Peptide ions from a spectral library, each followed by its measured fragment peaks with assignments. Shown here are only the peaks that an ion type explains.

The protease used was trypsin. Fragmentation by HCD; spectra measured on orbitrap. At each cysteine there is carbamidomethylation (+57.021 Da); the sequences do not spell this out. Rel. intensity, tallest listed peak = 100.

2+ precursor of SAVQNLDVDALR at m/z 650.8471
131.08	25	a2
159.08	42	b2
175.12	22	y1
258.15	25	b3
359.24	27	y3
513.27	22	y9-H2O++
573.33	38	y5
688.36	62	y6
801.45	47	y7
915.49	100	y8
1026.52	22	y9-NH3
1043.54	42	y9
Confidence: 0.99

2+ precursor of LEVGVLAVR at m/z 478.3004
102.06	19	imm(E)
158.09	4	y1-NH3
175.12	22	y1
215.14	93	a2
243.13	72	b2
256.17	4	int. VGV
328.20	4	y3-NH3
341.22	4	int. GVLA
345.22	6	y3
441.28	4	y4-NH3
458.31	31	y4
557.37	12	y5
614.40	76	y6
713.46	100	y7
842.51	17	y8
Confidence: 0.99

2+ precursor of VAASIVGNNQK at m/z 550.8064
129.10	64	y1-H2O
130.09	21	y1-NH3
143.12	42	a2
147.11	43	y1
159.08	14	int. AS
171.11	78	b2
242.15	24	b3
311.17	20	b4-H2O
329.18	11	b4
503.26	13	y4
543.25	11	y5-NH3
560.28	64	y5
659.34	100	y6
772.43	32	y7
859.46	34	y8
930.50	46	y9
1001.54	19	y10
Confidence: 0.99